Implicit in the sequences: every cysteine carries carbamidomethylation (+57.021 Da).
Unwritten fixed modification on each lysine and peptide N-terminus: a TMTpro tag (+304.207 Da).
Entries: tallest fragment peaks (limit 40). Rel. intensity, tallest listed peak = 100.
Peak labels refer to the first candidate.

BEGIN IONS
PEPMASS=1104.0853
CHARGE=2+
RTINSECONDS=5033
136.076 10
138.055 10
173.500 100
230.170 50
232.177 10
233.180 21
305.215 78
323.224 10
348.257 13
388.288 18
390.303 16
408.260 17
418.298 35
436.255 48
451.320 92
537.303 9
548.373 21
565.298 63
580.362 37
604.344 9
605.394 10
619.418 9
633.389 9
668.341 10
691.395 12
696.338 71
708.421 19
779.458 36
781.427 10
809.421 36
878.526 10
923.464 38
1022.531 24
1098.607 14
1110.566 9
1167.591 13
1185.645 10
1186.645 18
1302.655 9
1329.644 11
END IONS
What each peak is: 451.32 y1, 580.36 y2, 708.42 y3, 779.46 y4, 878.53 y5, 1098.61 y7, 1185.65 y8, 436.26 b1, 565.30 b2, 696.34 b3, 809.42 b4, 923.46 b5, 1022.53 b6, 1329.64 b9, 691.40 y3-NH3, 408.26 a1, 537.30 a2, 668.34 a3, 781.43 a4, 136.08 Y immonium, 305.22 tag ion
Suggested sequence: MEMINVSGYVAQEK, firm
Molecular formula: C84[13C]14H161N19[15N]4O29S2; Monoisotopic mass: 2206.1623 Da; Share of listed intensity explained: 63%; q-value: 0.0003; Taxon: Rattus norvegicus; Precursor neutral mass: 2206.156 Da; Residues whose order the peaks leave open: G8-Y9

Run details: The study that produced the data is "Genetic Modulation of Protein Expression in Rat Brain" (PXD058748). The sample comes from Rattus norvegicus. Experimental condition: material: whole brain. Cleaved with trypsin. Fragmentation by HCD; spectra measured on Orbitrap Fusion.